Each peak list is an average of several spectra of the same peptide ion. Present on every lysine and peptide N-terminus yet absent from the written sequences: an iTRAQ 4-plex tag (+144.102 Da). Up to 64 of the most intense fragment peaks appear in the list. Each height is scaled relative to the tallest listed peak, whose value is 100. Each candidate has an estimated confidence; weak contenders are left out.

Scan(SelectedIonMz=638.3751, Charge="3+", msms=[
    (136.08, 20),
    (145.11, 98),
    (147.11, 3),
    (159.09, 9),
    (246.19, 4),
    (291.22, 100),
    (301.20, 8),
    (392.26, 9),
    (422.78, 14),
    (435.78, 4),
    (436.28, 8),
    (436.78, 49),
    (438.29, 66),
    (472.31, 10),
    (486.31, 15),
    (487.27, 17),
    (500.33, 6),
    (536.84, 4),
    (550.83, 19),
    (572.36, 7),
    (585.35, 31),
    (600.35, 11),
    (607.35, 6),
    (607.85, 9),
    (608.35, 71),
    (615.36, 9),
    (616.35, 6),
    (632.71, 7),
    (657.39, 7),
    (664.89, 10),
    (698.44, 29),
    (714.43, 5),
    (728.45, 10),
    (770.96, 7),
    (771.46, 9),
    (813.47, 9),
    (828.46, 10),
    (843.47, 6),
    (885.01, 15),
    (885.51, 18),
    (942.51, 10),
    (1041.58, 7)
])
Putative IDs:
1. IDNLKVEDLFFK, 99%
Elemental formula: C82[13C]9H145N18[15N]3O23; Share of listed intensity explained: 79%; Backbone bonds with an ion: 11 of 11; Stretches of unproven order: none
Peak assignments:
145.11  whole tag
291.22  y1
436.78  b5++
438.29  y2
486.31  b6++
487.27  b3
500.33  NLK internal
550.83  b7++
572.36  a4
585.35  y3
600.35  b4
608.35  b8++
615.36  DNLK internal
616.35  KVED internal
632.71  prec-NH3+++
657.39  y8++
664.89  b9++
698.44  y4
770.96  y10++
771.46  y10++ 13C
813.47  y5
828.46  y11++
942.51  y6
1041.58  y7

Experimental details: Sampled organism(s): Plasmodium falciparum. Method used for fragmentation: HCD.